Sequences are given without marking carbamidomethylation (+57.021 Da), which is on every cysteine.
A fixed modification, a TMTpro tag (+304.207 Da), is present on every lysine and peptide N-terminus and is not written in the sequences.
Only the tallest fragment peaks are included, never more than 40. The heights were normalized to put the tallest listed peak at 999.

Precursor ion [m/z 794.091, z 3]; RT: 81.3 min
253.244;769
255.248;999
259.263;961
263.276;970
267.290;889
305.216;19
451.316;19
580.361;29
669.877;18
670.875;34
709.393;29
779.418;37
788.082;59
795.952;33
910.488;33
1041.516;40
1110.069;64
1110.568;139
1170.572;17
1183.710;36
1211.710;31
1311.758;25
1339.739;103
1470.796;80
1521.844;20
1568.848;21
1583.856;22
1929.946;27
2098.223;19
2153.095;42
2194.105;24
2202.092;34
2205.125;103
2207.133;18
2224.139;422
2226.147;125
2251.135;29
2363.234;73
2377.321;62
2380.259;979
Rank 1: AKESWEMNSEEK
Match confidence: 90%
Elemental formula: C85[13C]21H169N19[15N]6O33S | Theoretical neutral mass: 2379.2562 Da | Explained intensity: 20%
Labelled peaks: tag ion at 305.216; y1 at 451.316; y2 at 580.361; y3 at 709.393; y4-17 at 779.418; precursor-18^3 at 788.082; y5 at 910.488; y6 at 1041.516; y7 at 1170.572; a6 at 1311.758; b6 at 1339.739; b7 at 1470.796; b11 at 1929.946; precursor at 2380.259

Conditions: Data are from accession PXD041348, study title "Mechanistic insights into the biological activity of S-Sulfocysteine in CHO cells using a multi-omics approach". In terms of species, the sample is from Cricetulus griseus. Digestion was done with trypsin. Data were collected on timsTOF Pro.